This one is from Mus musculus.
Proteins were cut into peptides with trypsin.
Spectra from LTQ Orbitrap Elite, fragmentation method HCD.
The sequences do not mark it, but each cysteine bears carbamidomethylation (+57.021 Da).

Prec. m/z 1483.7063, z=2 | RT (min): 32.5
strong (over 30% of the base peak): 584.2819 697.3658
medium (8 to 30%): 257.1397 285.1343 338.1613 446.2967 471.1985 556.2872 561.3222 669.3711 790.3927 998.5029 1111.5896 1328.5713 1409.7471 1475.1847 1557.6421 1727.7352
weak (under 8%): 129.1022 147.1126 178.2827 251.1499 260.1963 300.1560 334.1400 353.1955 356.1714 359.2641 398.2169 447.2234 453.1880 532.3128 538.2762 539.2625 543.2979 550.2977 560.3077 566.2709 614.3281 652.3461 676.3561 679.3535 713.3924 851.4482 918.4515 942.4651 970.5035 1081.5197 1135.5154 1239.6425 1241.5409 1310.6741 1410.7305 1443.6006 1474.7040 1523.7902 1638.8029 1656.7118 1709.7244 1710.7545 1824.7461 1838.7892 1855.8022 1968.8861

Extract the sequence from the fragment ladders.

Taking the precursor at m/z 1483.7063 with its charge of 2+, we get a neutral mass of 2965.398 Da.

y series, read from the C-terminus, starting from water plus a proton (19.018):
y1 147.1126: +128.0948 = K
y2 260.1963: +113.0837 = L/I
y3 359.2641: +99.0678 = V
y4 446.2967: +87.0326 = S
y5 561.3222: +115.0255 = D
y6 676.3561: +115.0339 = D
y7 790.3927: +114.0366 = N
y8 918.4515: +128.0588 = Q
y9 1081.5197: +163.0682 = Y
y10 1241.5409: +160.0212 = C(+57.02)
y11 1328.5713: +87.0304 = S
y12 1443.6006: +115.0293 = D
y13 1557.6421: +114.0415 = N
y14 1656.7118: +99.0697 = V
y15 1727.7352: +71.0234 = A
y16 1855.8022: +128.0670 = Q
y17 1968.8861: +113.0839 = L/I
Remaining mass between the last y ion and MH+: 997.52 = a gap (residues unknown)

b fragments, read from the N-terminus, starting with one proton (1.007):
b2 285.1343: +284.1270 = a mass that would fit F + H
b3 356.1714: +71.0371 = A
b4 471.1985: +115.0271 = D
b5 584.2819: +113.0834 = L/I
b6 697.3658: +113.0839 = L/I
b8 851.4482: +154.0824 = a mass that would fit G + P
b9 998.5029: +147.0547 = F
b10 1111.5896: +113.0867 = L/I
b11 1239.6425: +128.0529 = Q
b12 1310.6741: +71.0316 = A
b13 1409.7471: +99.0730 = V
b14 1523.7902: +114.0431 = N
b15 1638.8029: +115.0127 = D

These steps get as far as <gap 284.1270>ADLL<gap 154.0824>FLQAVNDSCYQNDDSVLK, leaving the gaps open. L is written for L/I.

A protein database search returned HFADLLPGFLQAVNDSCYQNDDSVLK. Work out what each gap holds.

284.1270 Da is HF, whose residues add up to 284.127.
154.0824 Da is PG, whose residues add up to 154.074.
Calculated mass 2965.392 Da; observed 2965.398 Da.

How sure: 99%
Annotated peaks: y1 (147.1126), y2 (260.1963), y3 (359.2641), y4 (446.2967), y5 (561.3222), y6 (676.3561), y7 (790.3927), y8 (918.4515), y9 (1081.5197), y10 (1241.5409), y11 (1328.5713), y12 (1443.6006), y13 (1557.6421), y14 (1656.7118), y15 (1727.7352), y16 (1855.8022), y17 (1968.8861), y20^2 (1135.5154), b2 (285.1343), b3 (356.1714), b4 (471.1985), b5 (584.2819), b6 (697.3658), b8 (851.4482), b9 (998.5029), b10 (1111.5896), b11 (1239.6425), b12 (1310.6741), b13 (1409.7471), b14 (1523.7902), b15 (1638.8029), y1-H2O (129.1022), y15-H2O (1709.7244), y16-NH3 (1838.7892), b3-H2O (338.1613), b4-H2O (453.1880), b5-H2O (566.2709), b6-H2O (679.3535), a2 (257.1397), a5 (556.2872), a6 (669.3711), precursor-H2O^2 (1474.7040), precursor-NH3^2 (1475.1847), internal ADL (300.1560), internal FAD (334.1400), internal FADL (447.2234), internal PGFLQA (614.3281)